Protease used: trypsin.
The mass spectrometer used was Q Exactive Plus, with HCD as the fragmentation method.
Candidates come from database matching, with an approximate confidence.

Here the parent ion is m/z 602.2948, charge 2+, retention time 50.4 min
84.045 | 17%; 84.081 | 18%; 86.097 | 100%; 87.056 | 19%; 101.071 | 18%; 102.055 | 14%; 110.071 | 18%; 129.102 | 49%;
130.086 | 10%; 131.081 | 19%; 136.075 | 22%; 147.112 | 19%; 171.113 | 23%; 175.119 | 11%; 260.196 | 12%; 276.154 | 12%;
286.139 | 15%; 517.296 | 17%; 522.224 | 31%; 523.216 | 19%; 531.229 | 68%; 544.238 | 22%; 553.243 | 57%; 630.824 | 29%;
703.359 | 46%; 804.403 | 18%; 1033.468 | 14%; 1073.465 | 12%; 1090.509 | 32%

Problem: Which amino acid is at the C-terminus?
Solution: K, that is, lysine.

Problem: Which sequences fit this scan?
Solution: LGDNTGELQEK, 99%

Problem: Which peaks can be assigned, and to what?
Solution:
86.097: L/I immonium
129.102: y1-H2O+
703.359: y6+
171.113: b2+
87.056: N immonium
147.112: y1+
101.071: Q immonium
84.081: K-NH3 immonium
804.403: y7+
517.296: y4+
84.045: E-H2O immonium
286.139: b3+
102.055: E immonium
1033.468: y9+
1073.465: y10-NH3+
276.154: y2+
130.086: y1-NH3+

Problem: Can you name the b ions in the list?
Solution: b2 and b3.

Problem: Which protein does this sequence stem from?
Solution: Protein phosphatase Slingshot homolog 2 (SSH2, Q76I76), residues 1192 to 1202.

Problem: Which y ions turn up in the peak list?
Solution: y1, y2, y4, y6, y7 and y9.